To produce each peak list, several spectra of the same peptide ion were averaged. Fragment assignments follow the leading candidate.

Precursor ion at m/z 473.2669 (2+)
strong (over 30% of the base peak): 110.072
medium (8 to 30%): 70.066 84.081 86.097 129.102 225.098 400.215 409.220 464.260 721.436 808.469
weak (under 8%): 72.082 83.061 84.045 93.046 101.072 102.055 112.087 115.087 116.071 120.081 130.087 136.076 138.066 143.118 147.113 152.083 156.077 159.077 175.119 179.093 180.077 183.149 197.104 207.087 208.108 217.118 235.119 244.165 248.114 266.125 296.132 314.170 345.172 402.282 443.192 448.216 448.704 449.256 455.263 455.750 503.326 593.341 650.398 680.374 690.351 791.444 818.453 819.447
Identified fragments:
- y1, 147.113
- y3, 402.282
- y4, 503.326
- y5, 650.398
- y6, 721.436
- y7, 808.469
- b2, 225.098
- b3, 296.132
- b7^2, 400.215
- y1-18, 129.102
- y1-17, 130.087
- y7-17, 791.444
- b2-18, 207.087
- a2, 197.104
- p-18^2, 464.260
- internal SA, 159.077
- Imm-V, 72.082
- Imm-K-17, 84.081
- Imm-H, 110.072
- Imm-R-17, 112.087
- Imm-F, 120.081
Ranked matches: {"HSAFTVRK": "high, 99%"}
Modifications: none | Monoisotopic mass: 944.5192 Da | Intensity explained: 63% | From protein: Large ribosomal subunit protein bL19 (rplS, P0A7K6) | Protein's organism: Escherichia coli | Residues whose order the peaks leave open: V6-R7

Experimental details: Taxon: Escherichia coli. Tandem mass spectra were obtained by HCD.